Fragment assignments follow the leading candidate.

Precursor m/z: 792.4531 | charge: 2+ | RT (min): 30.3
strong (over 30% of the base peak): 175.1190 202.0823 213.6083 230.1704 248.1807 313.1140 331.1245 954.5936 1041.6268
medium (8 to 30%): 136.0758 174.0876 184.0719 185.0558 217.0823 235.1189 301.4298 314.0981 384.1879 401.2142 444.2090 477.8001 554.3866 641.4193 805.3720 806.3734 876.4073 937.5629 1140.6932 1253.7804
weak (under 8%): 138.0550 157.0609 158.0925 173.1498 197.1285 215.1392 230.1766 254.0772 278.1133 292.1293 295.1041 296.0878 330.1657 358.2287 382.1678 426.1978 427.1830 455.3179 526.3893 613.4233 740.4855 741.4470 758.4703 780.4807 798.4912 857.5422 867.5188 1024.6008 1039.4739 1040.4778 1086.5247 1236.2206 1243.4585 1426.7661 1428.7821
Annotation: {"y1": 175.1190, "y3": 401.2142, "y4": 758.4703, "y5": 857.5422, "y6": 954.5936, "y6++": 477.8001, "y7": 1041.6268, "y8": 1140.6932, "y9": 1253.7804, "b2": 202.0823, "b3": 331.1245, "b4": 444.2090, "y1-NH3": 158.0925, "y3-NH3": 384.1879, "y4-NH3": 741.4470, "y6-NH3": 937.5629, "y7-NH3": 1024.6008, "b2-H2O": 184.0719, "b2-NH3": 185.0558, "b3-H2O": 313.1140, "b3-NH3": 314.0981, "b4-H2O": 426.1978, "b4-NH3": 427.1830, "a2": 174.0876, "int(PV)": 197.1285, "int(SE)": 217.0823, "int(SEL)": 330.1657, "int(K[TMT6plex]P)": 455.3179, "int(PVK[TMT6plex])": 554.3866, "int(SPVK[TMT6plex])": 641.4193, "int(PVK[TMT6plex]PE)": 780.4807, "cleaved tag": 230.1704}
Candidate: NSELVSPVK[TMT6plex]PER
Est. probability: 99%
PTMs: a TMT 6/10/11-plex tag on K9 | Chemical formula: C66[13C]4H119N18[15N]O22 | Precursor error: +2.2 ppm | Share of listed intensity explained: 70% | Backbone bonds with an ion: 9 of 11 | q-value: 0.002 | Protein's organism: Mus musculus | Order taken from the database: N1-S2, P10-E11

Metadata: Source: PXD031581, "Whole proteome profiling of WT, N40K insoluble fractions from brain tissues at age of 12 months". Biological source: Mus musculus. Sample conditions: run type: fraction series; material: hippocampus; time: 12 months of age; extract: RIPA-insoluble fraction (8 M urea, 2% SDS); tmt mix: wild type and N40K transgenic; fraction: 28. Protein digestion was performed with trypsin. The instrument was Q Exactive HF, and the fragmentation method was HCD.